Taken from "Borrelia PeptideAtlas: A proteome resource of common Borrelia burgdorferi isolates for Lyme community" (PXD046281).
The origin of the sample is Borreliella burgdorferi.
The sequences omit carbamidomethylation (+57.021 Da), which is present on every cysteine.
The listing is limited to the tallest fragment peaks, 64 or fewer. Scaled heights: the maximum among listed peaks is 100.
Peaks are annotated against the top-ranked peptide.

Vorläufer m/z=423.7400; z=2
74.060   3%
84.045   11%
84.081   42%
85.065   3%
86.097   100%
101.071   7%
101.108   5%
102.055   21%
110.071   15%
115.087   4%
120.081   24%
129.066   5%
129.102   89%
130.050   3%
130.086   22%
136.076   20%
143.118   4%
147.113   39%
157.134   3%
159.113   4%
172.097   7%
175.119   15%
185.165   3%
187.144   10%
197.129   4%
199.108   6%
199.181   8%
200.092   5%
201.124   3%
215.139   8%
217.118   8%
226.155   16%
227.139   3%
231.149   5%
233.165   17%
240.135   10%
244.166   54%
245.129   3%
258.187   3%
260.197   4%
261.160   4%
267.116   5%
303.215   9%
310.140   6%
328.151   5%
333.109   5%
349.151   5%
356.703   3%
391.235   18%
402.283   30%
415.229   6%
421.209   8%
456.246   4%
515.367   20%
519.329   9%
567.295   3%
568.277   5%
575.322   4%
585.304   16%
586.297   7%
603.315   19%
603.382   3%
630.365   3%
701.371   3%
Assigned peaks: y_1+ = 147.11, y_2+ = 244.17, y_4+ = 519.33, b_3+ = 328.15, b_5+ = 603.32, y_1-H2O+ = 129.10, y_1-NH3+ = 130.09, y_2-H2O+ = 226.16, y_2-NH3+ = 227.14, b_3-H2O+ = 310.14, b_5-H2O+ = 585.30, a_5+ = 575.32, prec-NH3++ = 415.23, immonium K-NH3 = 84.08, immonium K = 101.11, immonium F = 120.08, b_5-H2O+ isotope = 586.30
Ranked matches:
1. [Acetyl]-VADFKPK: 0.55
2. [Acetyl]-VADKFPK: 0.45
Neutral mass: 845.465 Da